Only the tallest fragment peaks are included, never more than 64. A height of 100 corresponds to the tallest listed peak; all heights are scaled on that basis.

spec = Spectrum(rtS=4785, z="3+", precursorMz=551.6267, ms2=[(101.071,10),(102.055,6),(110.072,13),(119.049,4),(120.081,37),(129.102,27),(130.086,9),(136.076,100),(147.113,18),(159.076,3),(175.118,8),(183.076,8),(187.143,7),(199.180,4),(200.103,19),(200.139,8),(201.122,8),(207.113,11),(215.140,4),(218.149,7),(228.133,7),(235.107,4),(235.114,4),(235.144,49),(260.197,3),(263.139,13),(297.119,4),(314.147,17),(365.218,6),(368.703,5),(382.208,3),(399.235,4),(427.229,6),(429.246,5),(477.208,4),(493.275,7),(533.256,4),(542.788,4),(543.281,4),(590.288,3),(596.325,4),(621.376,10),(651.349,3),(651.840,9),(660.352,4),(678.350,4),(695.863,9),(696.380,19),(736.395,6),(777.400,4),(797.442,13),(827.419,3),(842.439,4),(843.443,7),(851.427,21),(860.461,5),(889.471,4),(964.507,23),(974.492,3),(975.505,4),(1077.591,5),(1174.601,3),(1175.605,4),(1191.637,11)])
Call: VYAQNLIDDKQFAK (prob. 99%)
Modifications: none
Calculated monoisotopic mass: 1651.8570 Da
Share of listed intensity explained: 75%
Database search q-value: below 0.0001
Protein match: SH3 and multiple ankyrin repeat domains protein 3 (Shank3, Q4ACU6)
Protein positions: 96-109
Species: Mus musculus
Observed mass: 1651.858 Da
Residues the ladder does not order: none
Labelled peaks: imm. Q 101.07; imm. F 120.08; y1-18 129.10; y1-17 130.09; imm. Y 136.08; y1 147.11; internal AQ 200.10; y2-18 200.14; y2-17 201.12; internal YA-28 207.11; y2 218.15; internal NL 228.13; internal YA 235.11; a2 235.14; b2 263.14; internal AQN 314.15; y3 365.22; y6(2+) 368.70; internal AQNL 427.23; internal YAQN 477.21; y4 493.28; y10(2+) 596.33; y5 621.38; y11-18(2+) 651.35; y11-17(2+) 651.84; y11(2+) 660.35; y12(2+) 695.86; y6 736.40; y13(2+) 777.40; y7 851.43; y8 964.51; y9 1077.59; y10-17 1174.60; y10-17+i 1175.61; y10 1191.64

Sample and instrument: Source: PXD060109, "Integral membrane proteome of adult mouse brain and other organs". The specimen is from Mus musculus. Conditions of this sample: genotype: wild type; material: lung; extract: integral membrane fraction (carbonate-extracted); time: adult. Proteolysis was carried out with trypsin.